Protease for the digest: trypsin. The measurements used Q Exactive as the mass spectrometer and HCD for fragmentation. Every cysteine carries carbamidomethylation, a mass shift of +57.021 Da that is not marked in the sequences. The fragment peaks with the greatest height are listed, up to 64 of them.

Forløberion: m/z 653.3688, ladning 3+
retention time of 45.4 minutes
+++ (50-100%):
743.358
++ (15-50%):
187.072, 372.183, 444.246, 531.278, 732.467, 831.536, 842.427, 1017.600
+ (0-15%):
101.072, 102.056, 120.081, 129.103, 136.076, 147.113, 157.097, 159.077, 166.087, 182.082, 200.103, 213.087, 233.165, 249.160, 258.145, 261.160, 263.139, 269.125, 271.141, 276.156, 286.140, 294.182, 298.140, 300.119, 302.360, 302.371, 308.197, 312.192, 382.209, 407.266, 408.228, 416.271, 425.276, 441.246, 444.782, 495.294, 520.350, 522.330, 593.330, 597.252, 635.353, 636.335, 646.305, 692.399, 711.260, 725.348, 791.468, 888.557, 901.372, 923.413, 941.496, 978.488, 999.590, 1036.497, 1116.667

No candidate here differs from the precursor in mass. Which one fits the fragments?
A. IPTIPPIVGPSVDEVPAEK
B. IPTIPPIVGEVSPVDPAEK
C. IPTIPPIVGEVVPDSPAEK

C.

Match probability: 98%
Peak annotations: 743.358 -> y7 | 1017.600 -> b10 | 531.278 -> y5 | 372.183 -> y7++ | 732.467 -> b7 | 187.072 -> int. GE | 842.427 -> y8 | 444.246 -> y4 | 831.536 -> b8 | 593.330 -> int. PPIVGE | 102.056 -> Imm-E | 286.140 -> int. VGE | 407.266 -> b4-H2O | 1116.667 -> b11 | 888.557 -> b9 | 308.197 -> int. IPP | 646.305 -> y6 | 597.252 -> int. PDSPAE | 425.276 -> b4 | 300.119 -> int. PDS | 129.103 -> y1-H2O | 258.145 -> y2-H2O | 522.330 -> b5 | 298.140 -> int. PAE | 941.496 -> y9 | 294.182 -> b3-H2O | 147.113 -> y1 | 159.077 -> int. GE-CO | 725.348 -> y7-H2O | 157.097 -> int. VG | 312.192 -> b3 | 999.590 -> b10-H2O | 213.087 -> int. PD | 276.156 -> y2